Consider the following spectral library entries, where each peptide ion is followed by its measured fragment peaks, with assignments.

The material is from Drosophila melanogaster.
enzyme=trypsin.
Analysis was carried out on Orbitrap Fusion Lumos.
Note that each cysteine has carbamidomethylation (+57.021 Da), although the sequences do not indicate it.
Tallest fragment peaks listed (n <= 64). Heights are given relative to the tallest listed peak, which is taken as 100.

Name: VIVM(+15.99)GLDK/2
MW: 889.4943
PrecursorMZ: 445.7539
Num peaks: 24
149.043 15
167.054 9
185.163 10 a2
213.159 2 b2
219.115 2
223.062 4
225.042 5
262.135 1 y2
324.986 5
341.017 30
342.995 4
359.027 100
376.722 1
429.087 6
432.241 3 y4
486.292 1
515.280 1 y5-CH4SO
579.284 3 y5
614.349 11 y6-CH4SO
643.380 2
678.347 15 y6
727.426 2 y7-CH4SO
791.429 4 y7
973.577 3
Confidence: 99%